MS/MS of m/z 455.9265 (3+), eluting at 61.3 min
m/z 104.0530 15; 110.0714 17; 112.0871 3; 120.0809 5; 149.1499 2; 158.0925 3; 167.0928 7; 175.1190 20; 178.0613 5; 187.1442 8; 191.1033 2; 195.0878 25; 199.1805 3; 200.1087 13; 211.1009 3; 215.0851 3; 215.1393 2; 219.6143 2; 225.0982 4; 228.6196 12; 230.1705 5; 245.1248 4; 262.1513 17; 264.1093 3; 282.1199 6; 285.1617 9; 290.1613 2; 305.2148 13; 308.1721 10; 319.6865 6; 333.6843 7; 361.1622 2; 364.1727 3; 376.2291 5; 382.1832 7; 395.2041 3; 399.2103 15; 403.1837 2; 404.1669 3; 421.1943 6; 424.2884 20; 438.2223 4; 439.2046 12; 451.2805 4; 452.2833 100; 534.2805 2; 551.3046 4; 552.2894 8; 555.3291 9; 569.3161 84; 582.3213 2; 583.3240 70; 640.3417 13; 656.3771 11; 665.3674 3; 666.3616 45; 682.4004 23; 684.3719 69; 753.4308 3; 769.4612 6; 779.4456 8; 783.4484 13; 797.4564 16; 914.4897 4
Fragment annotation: 175.1190 is y1, 262.1513 is y2, 399.2103 is y3, 200.1087 is y3 2+, 228.6196 is y4 2+, 569.3161 is y5, 285.1617 is y5 2+, 682.4004 is y6, 783.4484 is y7, 914.4897 is y8, 452.2833 is b1, 583.3240 is b2, 684.3719 is b3, 797.4564 is b4, 158.0925 is y1-NH3, 245.1248 is y2-NH3, 382.1832 is y3-NH3, 191.1033 is y3-H2O 2+, 438.2223 is y4-H2O, 439.2046 is y4-NH3, 219.6143 is y4-H2O 2+, 551.3046 is y5-H2O, 552.2894 is y5-NH3, 665.3674 is y6-NH3, 666.3616 is b3-H2O, 779.4456 is b4-H2O, 424.2884 is a1, 555.3291 is a2, 656.3771 is a3, 769.4612 is a4, 167.0928 is int GH-CO, 187.1442 is int TL-CO, 195.0878 is int GH, 215.1393 is int TL, 225.0982 is int HS, 264.1093 is int GHS-H2O, 282.1199 is int GHS, 308.1721 is int LGH, 395.2041 is int LGHS, 104.0530 is M immonium, 110.0714 is H immonium, 112.0871 is R-NH3 immonium, 120.0809 is F immonium, 305.2148 is whole tag
Plausible peptides:
* (tmtpro)-FMTLLGHSR: firm, 99%
PTMs: a TMTpro tag on the N-terminus; Formula: C55[13C]7H101N15[15N]2O15S; Error: +1.3 ppm; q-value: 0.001; Source protein: 2-oxoglutarate dehydrogenase-like, mitochondrial (Ogdhl, E9Q7L0); Order not shown by the fragments: none

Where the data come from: Sample origin: Mus musculus. Sample details: material: heart. enzyme=trypsin. Data were collected with HCD fragmentation on Orbitrap Fusion Lumos.